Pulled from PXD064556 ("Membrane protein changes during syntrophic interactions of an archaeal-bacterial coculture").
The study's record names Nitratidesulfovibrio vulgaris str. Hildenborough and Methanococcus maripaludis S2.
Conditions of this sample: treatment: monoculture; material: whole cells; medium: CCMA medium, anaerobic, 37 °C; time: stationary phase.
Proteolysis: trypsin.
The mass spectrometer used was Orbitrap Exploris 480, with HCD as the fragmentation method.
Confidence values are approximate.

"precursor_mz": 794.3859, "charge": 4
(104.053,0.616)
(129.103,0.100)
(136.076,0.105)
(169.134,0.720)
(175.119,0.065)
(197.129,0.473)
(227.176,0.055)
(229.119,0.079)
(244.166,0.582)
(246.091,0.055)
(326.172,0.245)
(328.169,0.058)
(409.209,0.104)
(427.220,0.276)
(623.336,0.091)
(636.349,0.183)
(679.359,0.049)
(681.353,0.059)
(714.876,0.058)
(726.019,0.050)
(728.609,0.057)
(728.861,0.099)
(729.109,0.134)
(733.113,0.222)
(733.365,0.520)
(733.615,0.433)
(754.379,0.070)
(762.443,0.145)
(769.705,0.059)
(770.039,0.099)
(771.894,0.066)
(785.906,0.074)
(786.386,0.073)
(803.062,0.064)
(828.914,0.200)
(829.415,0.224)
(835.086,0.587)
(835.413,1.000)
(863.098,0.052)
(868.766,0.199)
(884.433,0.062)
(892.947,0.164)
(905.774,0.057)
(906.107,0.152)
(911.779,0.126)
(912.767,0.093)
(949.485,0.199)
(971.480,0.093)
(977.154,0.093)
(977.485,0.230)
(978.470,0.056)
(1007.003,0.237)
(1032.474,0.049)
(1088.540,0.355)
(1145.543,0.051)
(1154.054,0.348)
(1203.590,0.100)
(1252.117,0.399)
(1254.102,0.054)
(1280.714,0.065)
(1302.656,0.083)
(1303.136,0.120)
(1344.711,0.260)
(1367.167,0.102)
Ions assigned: 104.053 [imm(M)], 136.076 [imm(Y)], 169.134 [PV-CO internal], 175.119 [y1+], 197.129 [PV internal], 229.119 [VE internal], 246.091 [b3+], 326.172 [PVE internal], 328.169 [MPV internal], 427.220 [PVET internal], 636.349 [y5+], 679.359 [y11++], 714.876 [y12++], 726.019 [y18+++], 733.113 [y25++++], 733.365 [y6-H2O+], 769.705 [y19+++], 770.039 [y19+++ iso1], 771.894 [y13++], 828.914 [y14++], 829.415 [y14++ iso1], 835.086 [y21+++], 835.413 [y21+++ iso1], 868.766 [y22+++], 884.433 [y15-NH3++], 892.947 [y15++], 911.779 [y23+++], 949.485 [y16++], 977.154 [y25+++], 977.485 [y25+++ iso1], 1007.003 [y17++], 1088.540 [y18++], 1145.543 [y19-NH3++], 1154.054 [y19++], 1203.590 [y20++], 1252.117 [y21++], 1302.656 [y22++], 1367.167 [y23++]
Peptide: GGMPVETPVMYDLQNNAIREHADKFGER 0.99
Formula: C136H212N40O44S2
Calculated monoisotopic mass: 3173.5023 Da
Mass error: +3.9 ppm
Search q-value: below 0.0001
Species: Methanococcus maripaludis
Measured neutral mass: 3173.514 Da
Residues the ladder does not order: G1-M3, P4-V5, I18-D23, K24-E27